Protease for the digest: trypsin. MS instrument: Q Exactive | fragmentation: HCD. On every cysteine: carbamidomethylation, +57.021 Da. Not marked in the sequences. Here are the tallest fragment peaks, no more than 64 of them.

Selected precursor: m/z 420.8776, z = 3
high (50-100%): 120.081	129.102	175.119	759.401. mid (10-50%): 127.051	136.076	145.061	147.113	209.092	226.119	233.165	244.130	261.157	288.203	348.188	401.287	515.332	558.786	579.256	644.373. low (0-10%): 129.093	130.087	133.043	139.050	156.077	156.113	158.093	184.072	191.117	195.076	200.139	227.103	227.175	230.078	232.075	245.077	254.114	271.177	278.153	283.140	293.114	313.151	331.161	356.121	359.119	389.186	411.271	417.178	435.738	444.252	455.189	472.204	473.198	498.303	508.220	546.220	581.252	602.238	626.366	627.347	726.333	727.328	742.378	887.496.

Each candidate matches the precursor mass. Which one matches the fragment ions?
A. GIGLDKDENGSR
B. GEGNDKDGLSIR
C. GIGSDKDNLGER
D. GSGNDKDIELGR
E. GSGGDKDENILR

E
Matched b and y fragment ions: 1 for A, 2 for B, 1 for C, 3 for D and 10 for E.

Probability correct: 0.99
Interpreted peaks: 127.051: b2-H2O; 145.061: b2; 158.093: y1-NH3; 175.119: y1; 184.072: b3-H2O; 227.175: internal-IL; 230.078: internal-GGD; 244.130: internal-DK; 245.077: internal-DE; 271.177: y2-NH3; 288.203: y2; 356.121: b5-H2O; 359.119: internal-DEN; 401.287: y3; 435.738: y7-NH3^2+; 444.252: y7^2+; 472.204: internal-DENI; 498.303: y4-NH3; 515.332: y4; 558.786: y10^2+; 626.366: y5-H2O; 627.347: y5-NH3; 644.373: y5; 742.378: y6-NH3; 759.401: y6; 887.496: y7